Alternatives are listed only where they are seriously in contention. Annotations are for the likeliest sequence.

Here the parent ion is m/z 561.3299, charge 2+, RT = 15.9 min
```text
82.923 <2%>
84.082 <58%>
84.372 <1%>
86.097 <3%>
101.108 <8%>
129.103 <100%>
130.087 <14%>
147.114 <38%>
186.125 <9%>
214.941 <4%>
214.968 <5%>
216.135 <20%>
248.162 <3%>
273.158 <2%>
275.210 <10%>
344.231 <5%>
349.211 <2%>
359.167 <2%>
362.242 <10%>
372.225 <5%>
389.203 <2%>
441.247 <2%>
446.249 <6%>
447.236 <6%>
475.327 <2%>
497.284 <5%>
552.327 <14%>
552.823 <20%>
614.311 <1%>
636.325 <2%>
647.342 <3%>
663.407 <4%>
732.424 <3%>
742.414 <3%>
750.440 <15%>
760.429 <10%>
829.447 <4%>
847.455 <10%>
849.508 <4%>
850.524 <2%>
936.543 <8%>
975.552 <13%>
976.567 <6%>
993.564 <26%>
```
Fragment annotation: y1 +K 147.114; y2 +K 275.210; y3 +S 362.242; y4 +I 475.327; y6 +ST 663.407; y7 +S 750.440; y8 +V 849.508; y9 +S 936.543; y10 +G 993.564; y10²⁺ 497.284; b2 +KG 186.125; b3 +S 273.158; b4 +V 372.225; b7 +SST 647.342; b8 +I 760.429; b9 +S 847.455; b10 +K 975.552; y1-H2O 129.103; y1-NH3 130.087; y3-H2O 344.231; y7-H2O 732.424; b5-H2O 441.247; b8-H2O 742.414; b9-H2O 829.447; a1 101.108; precursor-H2O²⁺ 552.327; precursor-NH3²⁺ 552.823; SK internal 216.135; SSTI internal 389.203; K-NH3 immonium 84.082; L/I immonium 86.097
Matches:
1. KGSVSSTISKK	99%
PTMs: none
Monoisotopic mass: 1120.6452 Da
Mass error: +0.1 ppm
Matched intensity: 91%
Source protein: Peroxiredoxin (PF3D7_1027300, Q8IJD0)
Protein positions: 224-234
Taxon: Plasmodium falciparum
Neutral mass: 1120.645 Da

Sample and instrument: The sample is from Plasmodium falciparum 3D7. Conditions of this sample: strain: 3D7. Enzyme: trypsin. Instrument: Q Exactive HF-X (fragmentation by HCD).